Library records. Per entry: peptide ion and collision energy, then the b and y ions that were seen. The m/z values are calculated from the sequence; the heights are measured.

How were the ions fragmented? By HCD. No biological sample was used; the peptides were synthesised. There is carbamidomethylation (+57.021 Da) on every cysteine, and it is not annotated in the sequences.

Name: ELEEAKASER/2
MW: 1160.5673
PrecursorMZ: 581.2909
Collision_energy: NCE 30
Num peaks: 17
175.119 527 y1
243.134 490 b2
304.162 34 y2
331.185 173 y6^2
372.177 220 b3
391.194 356 y3
395.706 188 y7^2
460.228 999 y8^2
462.231 996 y4
501.219 113 b4
516.770 558 y9^2
590.326 860 y5
661.363 918 y6
771.388 95 b7
790.405 711 y7
919.448 953 y8
987.463 141 b9

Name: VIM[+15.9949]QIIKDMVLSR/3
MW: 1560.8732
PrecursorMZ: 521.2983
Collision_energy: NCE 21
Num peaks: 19
175.119 14 y1
213.160 162 b2
262.151 51 y2
360.195 44 b3
375.235 201 y3
424.737 90 y7^2
474.303 170 y4
479.276 101 b8^2
481.279 64 y8^2
544.796 60 b9^2
594.330 70 b10^2
601.850 102 y10^2
605.344 35 y5
675.368 999 y11^2
714.422 44 b6
720.371 91 y6
731.910 278 y12^2
957.544 70 b8
1088.584 45 b9

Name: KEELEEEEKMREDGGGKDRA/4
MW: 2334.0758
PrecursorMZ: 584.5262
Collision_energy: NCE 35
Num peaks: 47
181.095 15 y3^2
245.143 25 y4^2
246.156 414 y2
258.145 169 b2
273.653 113 y5^2
302.164 115 y6^2
315.161 41 b5^2
330.675 828 y7^2
361.183 173 y3
387.187 106 b3
388.188 84 y8^2
440.554 178 y12^3
452.710 39 y9^2
477.898 198 b11^3
483.569 403 y13^3
489.278 54 y4
500.271 133 b4
520.912 210 b12^3
526.583 189 y14^3
530.760 233 y10^2
546.299 72 y5
559.254 210 b13^3
569.597 313 y15^3
578.261 23 b14^3
596.280 750 y11^2
603.321 69 y6
612.611 274 y16^3
629.314 180 b5
638.292 56 b10^2
650.306 451 y17^3
660.328 999 y12^2
660.342 999 y7
693.320 589 y18^3
697.316 57 b18^3
716.343 105 b11^2
724.849 491 y13^2
736.334 773 y19^3
758.357 161 b6
775.369 69 y8
780.864 79 b12^2
789.370 374 y14^2
838.378 82 b13^2
853.892 358 y15^2
887.399 103 b7
918.413 376 y16^2
974.955 129 y17^2
1016.442 30 b8

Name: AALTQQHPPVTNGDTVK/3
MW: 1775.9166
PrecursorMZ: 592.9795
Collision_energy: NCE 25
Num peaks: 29
143.081 164 b2
147.113 21 y1
246.181 5 y2
256.166 98 b3
347.229 20 y3
357.213 48 b4
367.688 6 y7^2
424.225 3 b8^2
465.748 7 y9^2
485.272 14 b5
514.275 156 y10^2
519.277 7 y5
522.285 7 b10^2
582.804 60 y11^2
613.330 5 b6
633.320 20 y6
646.833 80 y12^2
710.863 220 y13^2
734.368 51 y7
750.389 18 b7
761.386 999 y14^2
766.379 17 b15^2
817.928 600 y15^2
833.436 5 y8
853.447 70 y16^2
930.489 22 y9
1027.542 101 y10
1164.601 9 y11
1292.659 2 y12